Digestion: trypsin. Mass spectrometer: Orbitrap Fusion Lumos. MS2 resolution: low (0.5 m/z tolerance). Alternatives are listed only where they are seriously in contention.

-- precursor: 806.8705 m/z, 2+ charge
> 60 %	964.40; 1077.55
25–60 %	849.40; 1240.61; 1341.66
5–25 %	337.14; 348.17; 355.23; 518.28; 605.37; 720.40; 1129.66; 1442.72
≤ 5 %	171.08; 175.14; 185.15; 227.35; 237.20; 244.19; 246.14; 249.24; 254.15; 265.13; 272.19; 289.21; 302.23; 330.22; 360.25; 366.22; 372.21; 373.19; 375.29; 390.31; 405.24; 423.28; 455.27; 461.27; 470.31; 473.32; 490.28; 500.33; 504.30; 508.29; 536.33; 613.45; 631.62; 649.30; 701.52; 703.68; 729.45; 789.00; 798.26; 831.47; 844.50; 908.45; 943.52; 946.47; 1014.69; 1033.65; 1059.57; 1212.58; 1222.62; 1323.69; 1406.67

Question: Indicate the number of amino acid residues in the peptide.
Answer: The peptide has 14 residues.

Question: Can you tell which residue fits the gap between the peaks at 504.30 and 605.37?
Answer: A residue mass of 101.05, that of threonine (T), matches the observed gap of 101.07.

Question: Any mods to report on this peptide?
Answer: No.

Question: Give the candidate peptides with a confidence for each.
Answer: GITTYIDEDTEEAR
Reliability: high, 99%
Alternative assignments: -

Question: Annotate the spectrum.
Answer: {"b2": 171.08, "y1": 175.14, "a3": 244.19, "y2": 246.14, "b3-H2O": 254.15, "b3": 272.19, "b4-H2O": 355.23, "y3": 375.29, "y4": 504.30, "a5": 508.29, "b5-H2O": 518.28, "b5": 536.33, "y5": 605.37, "y6": 720.40, "y7-H2O": 831.47, "y7": 849.40, "y8-H2O": 946.47, "y8": 964.40, "y9-H2O": 1059.57, "y9": 1077.55, "y10-H2O": 1222.62, "y10": 1240.61, "y11-H2O": 1323.69, "y11": 1341.66, "y12": 1442.72}

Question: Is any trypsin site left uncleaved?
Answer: Zero missed sites.

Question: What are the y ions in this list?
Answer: y1, y2, y3, y4, y5, y6, y7, y8, y9, y10, y11 and y12.

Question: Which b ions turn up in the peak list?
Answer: b2, b3 and b5.